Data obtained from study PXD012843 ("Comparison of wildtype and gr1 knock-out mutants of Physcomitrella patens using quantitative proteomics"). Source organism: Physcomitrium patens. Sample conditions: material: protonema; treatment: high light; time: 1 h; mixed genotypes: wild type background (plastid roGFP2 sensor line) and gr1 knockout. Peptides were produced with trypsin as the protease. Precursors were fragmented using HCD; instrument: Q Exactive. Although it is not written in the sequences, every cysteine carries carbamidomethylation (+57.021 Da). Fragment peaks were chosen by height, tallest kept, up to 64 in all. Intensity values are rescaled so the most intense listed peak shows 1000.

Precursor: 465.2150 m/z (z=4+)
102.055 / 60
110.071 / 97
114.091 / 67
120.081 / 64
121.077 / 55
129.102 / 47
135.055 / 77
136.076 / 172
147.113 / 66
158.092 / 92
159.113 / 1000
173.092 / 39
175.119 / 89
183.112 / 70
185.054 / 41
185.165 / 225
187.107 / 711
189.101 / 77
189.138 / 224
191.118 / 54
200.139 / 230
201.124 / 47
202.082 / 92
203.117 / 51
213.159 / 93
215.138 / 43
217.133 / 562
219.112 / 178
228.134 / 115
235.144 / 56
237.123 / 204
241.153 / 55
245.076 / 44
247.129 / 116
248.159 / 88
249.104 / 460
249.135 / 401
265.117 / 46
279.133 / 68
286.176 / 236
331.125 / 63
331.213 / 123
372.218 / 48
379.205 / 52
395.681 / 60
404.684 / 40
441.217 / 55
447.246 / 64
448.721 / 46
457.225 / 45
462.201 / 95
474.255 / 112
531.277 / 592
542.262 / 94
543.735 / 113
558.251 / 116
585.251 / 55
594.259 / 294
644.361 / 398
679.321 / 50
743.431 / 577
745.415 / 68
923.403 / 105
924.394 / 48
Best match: NISNEITYDEHTHER
Confidence: near certain, 99%
Modifications: none
Molecular formula: C77H116N24O30
Error: +1.1 ppm
Share of listed intensity explained: 20%
Measured neutral mass: 1856.831 Da
Order taken from the database: N1-I2, S3-E5, H13-E14
Marked peaks: {"102.055": "Imm-E", "110.071": "Imm-H", "136.076": "Imm-Y", "158.092": "y1-NH3", "175.119": "y1", "200.139": "a2", "228.134": "b2", "395.681": "y6-H2O²⁺", "404.684": "y6²⁺", "441.217": "y3", "462.201": "y7²⁺", "542.262": "y4", "543.735": "y8²⁺", "558.251": "b5", "585.251": "y9-H2O²⁺", "594.259": "y9²⁺", "679.321": "y5", "923.403": "y7"}